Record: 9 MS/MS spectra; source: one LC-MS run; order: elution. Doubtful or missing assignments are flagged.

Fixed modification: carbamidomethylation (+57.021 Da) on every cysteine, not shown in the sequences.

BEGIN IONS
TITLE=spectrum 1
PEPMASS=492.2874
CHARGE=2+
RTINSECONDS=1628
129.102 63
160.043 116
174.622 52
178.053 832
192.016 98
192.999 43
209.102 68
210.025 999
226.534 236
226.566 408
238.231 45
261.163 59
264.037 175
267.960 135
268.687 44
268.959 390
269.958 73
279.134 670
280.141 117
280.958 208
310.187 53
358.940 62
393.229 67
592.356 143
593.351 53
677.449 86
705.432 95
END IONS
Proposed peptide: KAIAHAIPY, probability 55%
Assigned peaks: y2 (279.134); b6 (592.356); b7 (705.432); a7 (677.449); b5^2 (261.163)

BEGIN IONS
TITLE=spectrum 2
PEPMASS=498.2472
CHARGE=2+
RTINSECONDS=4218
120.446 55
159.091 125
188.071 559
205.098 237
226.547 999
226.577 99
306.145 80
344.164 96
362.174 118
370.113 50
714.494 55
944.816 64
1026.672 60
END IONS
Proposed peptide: ITM(ox)LGGTTW, probability 90%
Calculated mass: 994.4794 Da
Stretches of unproven order: I1-M3, L4-T7
Assigned peaks: y1 (205.098); imm(W) (159.091); b3 (362.174); b3-18 (344.164); y2 (306.145)

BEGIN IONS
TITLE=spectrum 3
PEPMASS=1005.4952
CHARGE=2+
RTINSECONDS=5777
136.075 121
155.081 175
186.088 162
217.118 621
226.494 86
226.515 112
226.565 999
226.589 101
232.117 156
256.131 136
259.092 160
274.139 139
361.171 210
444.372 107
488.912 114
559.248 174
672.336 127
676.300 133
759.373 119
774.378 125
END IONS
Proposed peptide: NAGYLSSVPANFELSVSGPT, probability 60%
Assigned peaks: y2 (217.118); y4 (361.171); GP internal (155.081); PANFE internal (559.248); b2 (186.088); y3 (274.139); y3-18 (256.131); b7-17 (676.300); PANFEL internal (672.336); b8-18 (774.378); imm(Y) (136.075)

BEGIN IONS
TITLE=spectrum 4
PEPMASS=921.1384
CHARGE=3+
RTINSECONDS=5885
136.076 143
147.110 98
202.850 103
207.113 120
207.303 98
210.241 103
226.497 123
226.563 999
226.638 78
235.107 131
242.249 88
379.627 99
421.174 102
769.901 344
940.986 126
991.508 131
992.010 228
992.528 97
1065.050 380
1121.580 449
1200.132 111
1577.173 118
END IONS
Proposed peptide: YAEGVIFTGWVPLPTPDRPEFVRD, probability 90%
Calculated mass: 2760.3912 Da
Stretches of unproven order: Y1-A2, E3-G4, G9-V11, P12-D24
Assigned peaks: y19^2 (1121.580); y18^2 (1065.050); y13^2 (769.901); b18-17^2 (992.010); imm(Y) (136.076); b2 (235.107); y17^2 (991.508); y16^2 (940.986); a2 (207.113); b4 (421.174)

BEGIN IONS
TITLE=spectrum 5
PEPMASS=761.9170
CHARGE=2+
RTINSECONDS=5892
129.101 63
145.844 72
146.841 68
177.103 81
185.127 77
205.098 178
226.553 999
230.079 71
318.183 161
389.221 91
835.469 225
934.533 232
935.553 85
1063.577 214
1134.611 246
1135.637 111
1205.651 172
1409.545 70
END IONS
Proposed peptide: GFIAAEVFTEGLIR, probability 90%
Calculated mass: 1521.8191 Da
Stretches of unproven order: G1-F2, F8-R14
Assigned peaks: y10 (1134.611); y8 (934.533); y7 (835.469); y9 (1063.577); b2 (205.098); y11 (1205.651); b3 (318.183); b4 (389.221); a2 (177.103); IA internal (185.127)

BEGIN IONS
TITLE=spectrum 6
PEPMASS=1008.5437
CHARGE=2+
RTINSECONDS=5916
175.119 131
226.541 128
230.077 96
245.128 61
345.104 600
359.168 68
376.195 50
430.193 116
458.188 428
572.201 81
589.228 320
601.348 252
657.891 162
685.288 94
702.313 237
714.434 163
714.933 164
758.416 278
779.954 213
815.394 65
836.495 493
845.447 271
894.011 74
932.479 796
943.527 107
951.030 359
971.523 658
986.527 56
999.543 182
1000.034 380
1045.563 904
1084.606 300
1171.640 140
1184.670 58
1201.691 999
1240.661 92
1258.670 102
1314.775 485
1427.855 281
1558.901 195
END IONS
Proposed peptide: DMIQQAIAKIGENIQVSR selected as M+2, probability 35%
Assigned peaks: y7 (845.447); b9 (999.543); y1 (175.119); y2-17 (245.128)

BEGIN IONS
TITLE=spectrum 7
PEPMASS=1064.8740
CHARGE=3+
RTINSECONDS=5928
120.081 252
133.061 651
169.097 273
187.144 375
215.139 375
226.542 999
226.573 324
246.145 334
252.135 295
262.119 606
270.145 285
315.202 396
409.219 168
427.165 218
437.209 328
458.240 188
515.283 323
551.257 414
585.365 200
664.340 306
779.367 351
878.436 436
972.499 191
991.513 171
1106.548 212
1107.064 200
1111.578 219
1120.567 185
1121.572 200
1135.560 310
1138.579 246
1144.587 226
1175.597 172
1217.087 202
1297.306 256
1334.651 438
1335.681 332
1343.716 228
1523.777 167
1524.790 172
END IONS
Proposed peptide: FNITVLAYGPAYGTQFITFNWNNKDPAK selected as M+2, probability 60%
Assigned peaks: b2 (262.119); y11 (1334.651); y3 (315.202); imm(F) (120.081); y19^2 (1106.548); y8 (972.499); b4-18 (458.240)

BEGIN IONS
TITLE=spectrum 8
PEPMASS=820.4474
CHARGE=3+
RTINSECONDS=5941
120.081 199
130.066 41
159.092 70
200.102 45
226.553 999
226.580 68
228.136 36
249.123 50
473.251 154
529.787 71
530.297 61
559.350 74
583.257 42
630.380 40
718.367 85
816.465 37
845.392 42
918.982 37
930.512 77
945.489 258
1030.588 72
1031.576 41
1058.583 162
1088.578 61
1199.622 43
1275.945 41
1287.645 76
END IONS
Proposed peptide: RPYGPFLNIIAQSANWAAILDK selected as M+1, probability 90%
Calculated mass: 2457.3169 Da
Stretches of unproven order: R1-F6, L7-N8, A11-Q12, S13-A14, A18-K22
Assigned peaks: b8 (945.489); imm(F) (120.081); b9 (1058.583); b8^2 (473.251); b6 (718.367); y8 (930.512); y12 (1287.645); y5 (559.350); a9 (1030.588); b9^2 (529.787); imm(W) (159.092); y10 (1088.578); AQ internal (200.102); y11-17 (1199.622); y6 (630.380); y7 (816.465); LN internal (228.136)

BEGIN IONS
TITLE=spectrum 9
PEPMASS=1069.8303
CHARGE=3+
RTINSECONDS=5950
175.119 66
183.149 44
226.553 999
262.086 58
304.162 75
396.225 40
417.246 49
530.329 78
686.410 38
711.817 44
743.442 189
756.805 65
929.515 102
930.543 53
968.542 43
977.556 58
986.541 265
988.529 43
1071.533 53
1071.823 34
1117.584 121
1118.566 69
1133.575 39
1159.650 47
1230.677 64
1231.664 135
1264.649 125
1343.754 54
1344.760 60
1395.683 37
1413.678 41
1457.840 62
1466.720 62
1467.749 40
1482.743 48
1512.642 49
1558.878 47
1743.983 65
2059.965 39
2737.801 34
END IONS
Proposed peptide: TCNDTVSKETSSSDVIAM(ox)FMGWGGVLIER selected as M+1, probability 85%
Calculated mass: 3205.4730 Da
Stretches of unproven order: T1-C2, N3-D14, V15-I16, A17-M18, G23-V25
Assigned peaks: y9 (986.541); y7 (743.442); y11 (1264.649); y10 (1117.584); y8 (929.515); y4 (530.329); y2 (304.162); y1 (175.119); b14^2 (756.805); b2 (262.086); y3 (417.246); y13 (1482.743); y9-18 (968.542)

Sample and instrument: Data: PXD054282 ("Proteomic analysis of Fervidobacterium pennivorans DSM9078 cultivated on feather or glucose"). Sample origin: Fervidobacterium pennivorans DSM 9078. Sample details: strain: DSM 9078; genome: CP003260. Protein cleavage by trypsin. MS used: Orbitrap Exploris 480.